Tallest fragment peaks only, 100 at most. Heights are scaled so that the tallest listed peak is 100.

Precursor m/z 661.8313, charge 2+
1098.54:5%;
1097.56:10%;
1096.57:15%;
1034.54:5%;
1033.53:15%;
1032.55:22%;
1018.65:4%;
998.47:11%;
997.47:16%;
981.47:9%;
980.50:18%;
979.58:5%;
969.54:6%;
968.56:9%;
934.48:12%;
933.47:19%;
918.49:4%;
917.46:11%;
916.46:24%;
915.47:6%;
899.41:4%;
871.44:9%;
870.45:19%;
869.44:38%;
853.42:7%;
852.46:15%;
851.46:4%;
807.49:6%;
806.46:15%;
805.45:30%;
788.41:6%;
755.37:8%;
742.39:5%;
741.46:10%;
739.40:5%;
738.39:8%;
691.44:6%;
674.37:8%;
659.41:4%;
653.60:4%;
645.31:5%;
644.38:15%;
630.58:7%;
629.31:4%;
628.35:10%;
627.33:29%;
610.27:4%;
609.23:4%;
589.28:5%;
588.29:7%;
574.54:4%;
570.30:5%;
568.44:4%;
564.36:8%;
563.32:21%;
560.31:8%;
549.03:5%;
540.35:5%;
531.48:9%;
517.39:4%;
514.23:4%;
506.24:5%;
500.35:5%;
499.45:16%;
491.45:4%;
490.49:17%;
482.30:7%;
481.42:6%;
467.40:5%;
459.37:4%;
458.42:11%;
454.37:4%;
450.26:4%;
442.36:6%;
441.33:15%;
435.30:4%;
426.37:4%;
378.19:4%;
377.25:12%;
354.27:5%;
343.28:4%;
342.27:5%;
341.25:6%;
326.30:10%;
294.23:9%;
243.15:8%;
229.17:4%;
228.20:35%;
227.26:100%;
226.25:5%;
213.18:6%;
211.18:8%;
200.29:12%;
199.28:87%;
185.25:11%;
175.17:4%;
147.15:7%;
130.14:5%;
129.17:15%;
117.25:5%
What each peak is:
| m/z | ion |
|---|---|
| 147.15 | y1 +K |
| 294.23 | y2 +M(ox) |
| 441.33 | y3 +M(ox) |
| 570.30 | y4 +E |
| 627.33 | y5 +G |
| 755.37 | y6 +Q |
| 869.44 | y7 +N |
| 435.30 | y7^2+ |
| 997.47 | y8 +Q |
| 499.45 | y8^2+ |
| 1096.57 | y9 +V |
| 227.26 | b2 +LL |
| 326.30 | b3 +V |
| 454.37 | b4 +Q |
| 568.44 | b5 +N |
| 129.17 | y1-H2O |
| 609.23 | y5-H2O |
| 610.27 | y5-NH3 |
| 738.39 | y6-NH3 |
| 851.46 | y7-H2O |
| 980.50 | y8-NH3 |
| 199.28 | a2 |
| 426.37 | a4 |
| 442.36 | y3 M+1 |
| 628.35 | y5 M+1 |
| 739.40 | y6-NH3 M+1 |
| 870.45 | y7 M+1 |
| 981.47 | y8-NH3 M+1 |
| 998.47 | y8 M+1 |
| 1097.56 | y9 M+1 |
Top candidate: LLVQNQGEM(ox)M(ox)K (almost certain, 99%)
PTMs: oxidation on M9 and oxidation on M10
Chemical formula: C54H95N15O19S2
Error: +8.3 ppm
Bonds covered: 9 of 10
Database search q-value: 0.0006
From protein: ADP/ATP translocase (Tb10.61.1810, Q388C4)
Position in protein: 40-50
Observed mass: 1321.648 Da

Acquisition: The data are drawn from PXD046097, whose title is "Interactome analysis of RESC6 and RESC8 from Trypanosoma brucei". Sample organism: Trypanosoma brucei. Proteolysis was carried out with trypsin. Fragmentation was carried out by HCD, with Orbitrap Fusion Lumos as the instrument. Expect fragment mass errors of up to 0.5 m/z.